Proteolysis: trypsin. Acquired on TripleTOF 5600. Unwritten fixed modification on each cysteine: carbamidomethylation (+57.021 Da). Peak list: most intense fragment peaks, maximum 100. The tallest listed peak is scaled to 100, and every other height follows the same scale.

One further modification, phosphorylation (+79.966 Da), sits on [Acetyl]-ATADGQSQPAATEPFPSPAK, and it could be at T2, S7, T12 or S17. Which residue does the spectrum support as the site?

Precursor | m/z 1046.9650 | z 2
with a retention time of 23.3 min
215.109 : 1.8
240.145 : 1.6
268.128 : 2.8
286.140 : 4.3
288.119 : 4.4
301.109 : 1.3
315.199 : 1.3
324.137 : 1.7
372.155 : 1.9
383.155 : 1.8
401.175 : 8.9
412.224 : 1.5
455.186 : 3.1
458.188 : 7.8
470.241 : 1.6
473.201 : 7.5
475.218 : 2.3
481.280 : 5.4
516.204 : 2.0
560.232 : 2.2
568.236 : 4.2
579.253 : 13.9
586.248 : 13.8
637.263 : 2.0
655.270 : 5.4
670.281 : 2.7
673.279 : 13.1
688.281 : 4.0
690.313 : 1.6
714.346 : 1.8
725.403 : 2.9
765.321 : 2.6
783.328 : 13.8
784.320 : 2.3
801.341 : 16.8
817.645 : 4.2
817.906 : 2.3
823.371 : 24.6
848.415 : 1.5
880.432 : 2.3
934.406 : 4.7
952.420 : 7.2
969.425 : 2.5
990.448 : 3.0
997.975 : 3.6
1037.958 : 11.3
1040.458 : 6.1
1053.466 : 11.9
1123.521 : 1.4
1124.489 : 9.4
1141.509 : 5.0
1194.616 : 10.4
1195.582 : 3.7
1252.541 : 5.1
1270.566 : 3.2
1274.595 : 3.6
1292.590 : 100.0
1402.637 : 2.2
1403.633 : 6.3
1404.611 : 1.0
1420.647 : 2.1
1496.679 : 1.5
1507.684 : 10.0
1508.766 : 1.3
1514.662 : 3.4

[Acetyl]-ATADGQSQPAATEPFPS[Phospho]PAK, with S17 as the site. Localization to S17 is in line with y5+ at 579.253, y7+ at 823.371 and y8+ at 952.420; localization to T12 is not. Judged by b8+ at 801.341, y7+ at 823.371 and y12+ at 1292.590, the fit is to S17 and not to S7. Evidence: b8+ at 801.341, y7+ at 823.371 and y12+ at 1292.590. Fits S17. Does not fit T2.

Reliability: 99%
Identified fragments: 268.128 -> b3-H2O+ | 286.140 -> b3+ | 288.119 -> int. TAD | 315.199 -> y3+ | 383.155 -> b4-H2O+ | 401.175 -> int. GQSQ | 458.188 -> b5+ | 475.218 -> int. TEPF | 481.280 -> y5-H3PO4+ | 568.236 -> b6-H2O+ | 579.253 -> y5+ | 586.248 -> b6+ | 655.270 -> b7-H2O+ | 673.279 -> b7+ | 725.403 -> y7-H3PO4+ | 783.328 -> b8-H2O+ | 784.320 -> b8-NH3+ | 801.341 -> b8+ | 823.371 -> y7+ | 934.406 -> y8-H2O+ | 952.420 -> y8+ | 969.425 -> b10+ | 990.448 -> y19++ | 997.975 -> p-H3PO4++ | 1037.958 -> p-H2O++ | 1040.458 -> b11+ | 1053.466 -> y9+ | 1123.521 -> b12-H2O+ | 1124.489 -> y10+ | 1141.509 -> b12+ | 1194.616 -> y12-H3PO4+ | 1252.541 -> b13-H2O+ | 1270.566 -> b13+ | 1274.595 -> y12-H2O+ | 1292.590 -> y12+ | 1402.637 -> y13-H2O+ | 1403.633 -> y13-NH3+ | 1420.647 -> y13+ | 1496.679 -> b15-H2O+ | 1507.684 -> y14+ | 1514.662 -> b15+